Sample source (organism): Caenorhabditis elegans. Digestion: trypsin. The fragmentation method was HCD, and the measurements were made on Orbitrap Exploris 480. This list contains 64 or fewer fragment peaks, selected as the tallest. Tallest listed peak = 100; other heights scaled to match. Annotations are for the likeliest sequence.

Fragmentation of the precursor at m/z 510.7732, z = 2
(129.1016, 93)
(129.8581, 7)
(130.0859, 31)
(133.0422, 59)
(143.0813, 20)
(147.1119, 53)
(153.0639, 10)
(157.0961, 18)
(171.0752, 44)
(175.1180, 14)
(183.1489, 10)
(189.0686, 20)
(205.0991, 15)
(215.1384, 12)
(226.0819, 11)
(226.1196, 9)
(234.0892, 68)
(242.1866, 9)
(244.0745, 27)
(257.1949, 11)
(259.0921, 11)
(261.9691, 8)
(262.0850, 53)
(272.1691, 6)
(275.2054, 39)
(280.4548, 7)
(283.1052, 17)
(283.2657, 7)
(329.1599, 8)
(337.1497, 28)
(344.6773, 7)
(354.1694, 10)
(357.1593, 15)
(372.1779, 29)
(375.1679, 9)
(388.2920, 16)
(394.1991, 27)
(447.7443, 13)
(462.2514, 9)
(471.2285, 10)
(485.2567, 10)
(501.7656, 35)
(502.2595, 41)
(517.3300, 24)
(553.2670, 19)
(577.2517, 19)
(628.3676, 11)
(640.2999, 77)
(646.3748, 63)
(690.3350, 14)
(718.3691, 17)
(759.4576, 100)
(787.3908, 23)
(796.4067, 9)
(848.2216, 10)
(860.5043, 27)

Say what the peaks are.
y1 +K at 147.1119; y2 +K at 275.2054; y3 +L at 388.2920; y4 +E at 517.3300; y5 +E at 646.3748; y6 +I at 759.4576; y7 +T at 860.5043; b2 +C(cam)T at 262.0850; b3 +I at 375.1679; y1-18 at 129.1016; y1-17 at 130.0859; y2-18 at 257.1949; y5-18 at 628.3676; b2-18 at 244.0745; b3-18 at 357.1593; a1 at 133.0422; a2 at 234.0892; prec-18^2 at 501.7656; prec-17^2 at 502.2595; TI internal at 215.1384; LK internal at 242.1866; EE internal at 259.0921; IEE internal at 372.1779; IEEL internal at 485.2567

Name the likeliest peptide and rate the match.
C(cam)TIEELKK (firm)